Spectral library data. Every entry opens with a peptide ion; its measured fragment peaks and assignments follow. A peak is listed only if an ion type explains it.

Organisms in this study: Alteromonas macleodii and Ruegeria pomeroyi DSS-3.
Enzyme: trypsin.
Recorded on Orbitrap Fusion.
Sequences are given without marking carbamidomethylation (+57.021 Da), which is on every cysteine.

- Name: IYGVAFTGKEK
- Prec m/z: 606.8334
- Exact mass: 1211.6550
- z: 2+
> 228.134 0.18 internal-GVA,
> 249.159 1.00 a2+,
> 258.145 0.07 y2-H2O+,
> 277.154 0.32 b2+,
> 287.171 0.11 internal-TGK,
> 320.160 0.14 internal-YGV,
> 334.176 0.41 b3+,
> 391.194 0.17 internal-YGVA,
> 461.271 0.17 y4+,
> 504.277 0.19 b5+,
> 550.291 0.10 y10++,
> 562.319 0.21 y5+,
> 709.387 0.28 y6+,
> 780.424 0.54 y7+,
> 936.513 0.92 y9+,
> 1099.574 0.25 y10+
P(correct): 0.99